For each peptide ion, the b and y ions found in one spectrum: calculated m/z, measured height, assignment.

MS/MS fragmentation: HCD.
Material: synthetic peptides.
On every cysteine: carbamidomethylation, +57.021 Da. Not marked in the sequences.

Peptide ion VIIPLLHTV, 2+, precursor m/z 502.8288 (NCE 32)
(110.071,5) (imm(H))
(213.160,100) (b2+)
(219.134,3) (y2+)
(326.244,5) (b3+)
(340.211,30) (y6++)
(356.193,34) (y3+)
(396.753,6) (y7++)
(469.277,11) (y4+)
(582.361,8) (y5+)
(679.414,100) (y6+)
(792.498,37) (y7+)
(905.582,2) (y8+)

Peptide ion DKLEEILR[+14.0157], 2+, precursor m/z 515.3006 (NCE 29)
(189.135,15) (y1+)
(244.129,28) (b2+)
(302.219,5) (y2+)
(357.213,16) (b3+)
(415.303,9) (y3+)
(457.787,25) (y7++)
(486.256,4) (b4+)
(544.345,22) (y4+)
(673.388,75) (y5+)
(728.383,1) (b6+)
(786.472,100) (y6+)
(841.467,4) (b7+)

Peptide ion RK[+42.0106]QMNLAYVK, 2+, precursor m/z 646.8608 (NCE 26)
(147.113,66) (y1+)
(246.181,47) (y2+)
(350.682,12) (b5++)
(407.224,60) (b6++)
(409.245,22) (y3+)
(442.742,57) (b7++)
(524.274,29) (b8++)
(573.808,7) (b9++)
(700.356,9) (b5+)
(813.440,13) (b6+)
(884.477,100) (b7+)
(1047.540,89) (b8+)
(1146.609,59) (b9+)